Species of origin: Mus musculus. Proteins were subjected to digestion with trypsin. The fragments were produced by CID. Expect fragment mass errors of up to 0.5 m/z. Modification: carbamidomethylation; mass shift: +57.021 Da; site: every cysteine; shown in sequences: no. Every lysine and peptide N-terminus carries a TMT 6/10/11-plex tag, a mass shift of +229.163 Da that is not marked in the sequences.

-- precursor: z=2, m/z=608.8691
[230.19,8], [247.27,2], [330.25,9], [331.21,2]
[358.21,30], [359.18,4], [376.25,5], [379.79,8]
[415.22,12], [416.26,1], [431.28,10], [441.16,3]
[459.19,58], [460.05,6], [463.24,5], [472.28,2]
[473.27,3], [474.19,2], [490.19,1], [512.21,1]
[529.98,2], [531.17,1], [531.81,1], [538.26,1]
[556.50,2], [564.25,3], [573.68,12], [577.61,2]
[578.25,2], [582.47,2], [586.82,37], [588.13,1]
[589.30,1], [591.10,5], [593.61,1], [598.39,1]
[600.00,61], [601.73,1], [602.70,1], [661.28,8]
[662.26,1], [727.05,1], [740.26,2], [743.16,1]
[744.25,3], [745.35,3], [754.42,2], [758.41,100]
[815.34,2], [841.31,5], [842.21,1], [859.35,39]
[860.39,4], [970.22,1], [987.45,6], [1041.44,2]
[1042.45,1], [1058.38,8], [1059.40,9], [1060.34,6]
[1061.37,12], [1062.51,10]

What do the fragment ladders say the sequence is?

From precursor m/z 608.8691 and charge 2+, the neutral mass comes to 1215.724 Da.

In the y series, reading runs from the C-terminus and begins at water plus a proton (19.018):
y1 376.25: +357.23 = K(+229.16)
y2 463.24: +86.99 = S
y3 564.25: +101.01 = T
y4 661.28: +97.03 = P
y5 758.41: +97.13 = P
y6 859.35: +100.94 = T
Intact peptide (MH+) less the final y ion: 357.38 = Q with the terminal +229.16

From a start of one proton (1.007), the b ions read from the N-terminal end:
b1 358.21: +357.20 = Q with the terminal +229.16
b2 459.19: +100.98 = T
b 754.42: +295.23 = an unassigned stretch
From the last b ion up to MH+ less water: 444.30 = a gap, perhaps K(+229.16) + S

Match: QTPPTSK, calculated mass 1215.723 Da.

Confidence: almost certain
Peak assignments:
ion	m/z
a1	330.25
b1	358.21
y1	376.25
y5^2+	379.79
a2	431.28
b2-H2O	441.16
b2	459.19
b2 isotope	460.05
y2	463.24
y3	564.25
parent-H2O^2+	600.00
y4	661.28
y4 isotope	662.26
b5	754.42
y5	758.41
y6	859.35
y6 isotope	860.39